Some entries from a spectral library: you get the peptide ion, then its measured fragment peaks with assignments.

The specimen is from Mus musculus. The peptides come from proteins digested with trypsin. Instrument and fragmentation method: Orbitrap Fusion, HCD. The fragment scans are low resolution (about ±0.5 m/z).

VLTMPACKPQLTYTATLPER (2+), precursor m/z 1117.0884
picco 129.14: 13
picco 169.08: 7
picco 175.13: 13 [y1]
picco 185.23: 9 [a2]
picco 213.13: 21 [b2]
picco 232.16: 9
picco 244.17: 8
picco 272.12: 20
picco 296.25: 26 [b3-H2O]
picco 314.22: 50 [b3]
picco 315.15: 10
picco 385.24: 7
picco 400.27: 43
picco 401.28: 26 [y3]
picco 427.28: 9 [b4-H2O]
picco 606.42: 10
picco 759.76: 9 [y13^2]
picco 844.39: 10 [b8]
picco 886.73: 7
picco 895.25: 100 [y16^2]
picco 896.10: 18
picco 915.84: 8
picco 950.60: 10 [y8]
picco 951.84: 8
picco 960.81: 19 [y17^2]
picco 961.62: 9
picco 997.56: 14
picco 1011.40: 80 [y18^2]
picco 1012.22: 23
picco 1051.72: 16
picco 1067.77: 15 [y19^2]
picco 1068.72: 10
picco 1085.30: 11
picco 1108.42: 21 [prec-H2O^2]
picco 1109.20: 17
picco 1160.37: 8
picco 1389.77: 62 [y12]
picco 1390.79: 51 [y12 M+1]
picco 1391.73: 12
picco 1789.95: 11
Match confidence: almost certain